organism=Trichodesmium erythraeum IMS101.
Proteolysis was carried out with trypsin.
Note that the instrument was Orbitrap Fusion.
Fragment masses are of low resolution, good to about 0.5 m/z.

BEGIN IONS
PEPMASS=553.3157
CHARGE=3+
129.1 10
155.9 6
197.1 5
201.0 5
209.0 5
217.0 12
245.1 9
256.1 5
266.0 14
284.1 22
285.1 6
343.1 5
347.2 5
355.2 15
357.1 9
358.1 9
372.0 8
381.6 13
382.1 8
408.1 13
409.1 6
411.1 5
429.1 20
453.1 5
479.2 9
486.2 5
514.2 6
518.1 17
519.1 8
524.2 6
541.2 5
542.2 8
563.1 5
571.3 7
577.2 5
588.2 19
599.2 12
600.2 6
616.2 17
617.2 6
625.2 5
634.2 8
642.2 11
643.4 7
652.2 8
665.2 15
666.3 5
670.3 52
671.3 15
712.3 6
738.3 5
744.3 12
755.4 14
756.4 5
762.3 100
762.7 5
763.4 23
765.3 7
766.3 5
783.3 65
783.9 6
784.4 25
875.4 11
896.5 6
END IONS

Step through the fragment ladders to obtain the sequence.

A precursor at m/z 553.3157 with charge 3+ means a neutral mass of 1656.925 Da.

Take water plus a proton (19.018) as the start and read the y series from the C-terminus:
y2 284.1: +265.1 = a gap that may be H + K/Q (this step gives no order)
y3 355.2: +71.1 = A
y4 518.1: +162.9 = Y
y5 665.2: +147.1 = F
y6 762.3: +97.1 = P
y7 875.4: +113.1 = L/I
MH+ - last y ion: 782.5 = an unread stretch

Here is the b series, read from the N-terminus and starting from a proton (1.007):
b? 357.1: +356.1 = an unread stretch
b? 486.2: +129.1 = E
b? 599.2: +113.0 = L/I
b? 670.3: +71.1 = A
b? 783.3: +113.0 = L/I
b? 896.5: +113.2 = L/I

Together the steps give {356.1}ELALLPFYA{265.1}, with each open stretch written as its mass. Read L as L or I.

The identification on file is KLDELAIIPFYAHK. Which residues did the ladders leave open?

356.1 = KLD (calculated 356.206)
265.1 = HK (calculated 265.154)
Peptide mass: 1656.924 Da (calculated).

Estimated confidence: 0.99
Assigned peaks: [(284.1, "y2"), (355.2, "y3"), (518.1, "y4"), (665.2, "y5"), (762.3, "y6"), (381.6, "y6++"), (875.4, "y7"), (357.1, "b3"), (486.2, "b4"), (599.2, "b5"), (670.3, "b6"), (783.3, "b7"), (896.5, "b8"), (129.1, "y1-H2O"), (266.0, "y2-H2O"), (744.3, "y6-H2O"), (519.1, "y4 13C"), (600.2, "b5 13C"), (666.3, "y5 13C"), (671.3, "b6 13C")]